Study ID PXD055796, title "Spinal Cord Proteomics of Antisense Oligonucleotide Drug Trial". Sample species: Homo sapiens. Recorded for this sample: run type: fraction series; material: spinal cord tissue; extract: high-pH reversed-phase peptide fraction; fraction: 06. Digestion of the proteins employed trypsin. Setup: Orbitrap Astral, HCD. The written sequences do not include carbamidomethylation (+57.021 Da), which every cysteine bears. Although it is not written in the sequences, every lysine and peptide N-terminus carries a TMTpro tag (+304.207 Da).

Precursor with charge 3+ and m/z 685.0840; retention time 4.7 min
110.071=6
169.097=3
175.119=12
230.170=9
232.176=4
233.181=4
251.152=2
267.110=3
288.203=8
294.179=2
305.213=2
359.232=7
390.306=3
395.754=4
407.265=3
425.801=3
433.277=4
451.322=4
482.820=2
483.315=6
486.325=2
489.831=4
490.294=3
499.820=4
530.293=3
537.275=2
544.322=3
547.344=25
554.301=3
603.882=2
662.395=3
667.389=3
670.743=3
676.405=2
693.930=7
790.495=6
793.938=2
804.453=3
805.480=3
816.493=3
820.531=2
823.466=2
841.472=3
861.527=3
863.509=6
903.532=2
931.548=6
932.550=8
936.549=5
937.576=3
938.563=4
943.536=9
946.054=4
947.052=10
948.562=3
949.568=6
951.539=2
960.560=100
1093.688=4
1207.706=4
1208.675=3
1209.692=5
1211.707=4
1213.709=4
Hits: {"LKQDPPVIHELR": 0.99}
Mods: only the fixed ones
Formula: C81[13C]14H159N21[15N]4O24
Precursor error: -1.9 ppm
Intensity explained: 57%
Protein: DnaJ homolog subfamily B member 4 (DNAJB4, Q9UDY4)
Species: Homo sapiens
Measured neutral mass: 2052.230 Da
Fragment ions: 175.119 = y1 +R; 288.203 = y2 +L; 554.301 = y4 +HE; 667.389 = y5 +I; 863.509 = y7 +PV; 960.560 = y8 +P; 425.801 = b2^2 +LK; 489.831 = b3^2 +Q; 1093.688 = b4 +D; 547.344 = b4^2; 693.930 = b7^2 +PPV; 537.275 = y4-NH3; 943.536 = y8-NH3; 931.548 = b11-NH3^2; 390.306 = a1; 251.152 = internal IH; 267.110 = internal HE; 294.179 = internal PPV; 407.265 = internal PPVI; 544.322 = internal PPVIH; 110.071 = immonium H; 305.213 = tag ion